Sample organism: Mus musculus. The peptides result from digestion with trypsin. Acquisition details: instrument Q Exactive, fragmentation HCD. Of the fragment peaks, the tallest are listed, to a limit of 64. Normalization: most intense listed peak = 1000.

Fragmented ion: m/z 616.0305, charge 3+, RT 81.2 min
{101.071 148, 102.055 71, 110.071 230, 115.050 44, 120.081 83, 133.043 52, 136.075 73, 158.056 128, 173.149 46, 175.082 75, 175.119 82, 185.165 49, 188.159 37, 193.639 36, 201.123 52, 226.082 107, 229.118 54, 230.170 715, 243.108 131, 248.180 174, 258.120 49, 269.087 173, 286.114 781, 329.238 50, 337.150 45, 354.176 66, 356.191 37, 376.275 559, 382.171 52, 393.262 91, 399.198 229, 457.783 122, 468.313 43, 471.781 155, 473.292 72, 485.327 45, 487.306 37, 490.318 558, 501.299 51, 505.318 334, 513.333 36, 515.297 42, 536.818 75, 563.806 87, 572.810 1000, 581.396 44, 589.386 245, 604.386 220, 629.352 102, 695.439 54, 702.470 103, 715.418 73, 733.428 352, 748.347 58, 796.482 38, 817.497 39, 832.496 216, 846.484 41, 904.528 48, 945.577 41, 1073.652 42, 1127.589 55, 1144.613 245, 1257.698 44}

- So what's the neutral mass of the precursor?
  1845.070 Da, the result of (m/z minus 1.00728) times 3.

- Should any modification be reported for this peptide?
  Yes, it has a TMT 6/10/11-plex tag on the N-terminus and a TMT 6/10/11-plex tag on K12.

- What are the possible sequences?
  [TMT6plex]-RVLNTESDLVNK[TMT6plex]
Estimated probability: 99%

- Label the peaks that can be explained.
    102.055 immonium E
  193.639 b1 2+
  230.170 cleaved tag
  376.275 y1
  468.313 b2-NH3
  471.781 b6 2+
  473.292 y2-NH3
  490.318 y2
  515.297 b7 2+
  563.806 b8-H2O 2+
  572.810 b8 2+
  581.396 b3-NH3
  589.386 y3
  629.352 b9 2+
  695.439 b4-NH3
  702.470 y4
  796.482 b5-NH3
  817.497 y5
  904.528 y6
  1127.589 b8-NH3
  1144.613 b8
  1257.698 b9

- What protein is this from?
  Sulfhydryl oxidase 1 (Qsox1, Q8BND5), residues 220 to 231.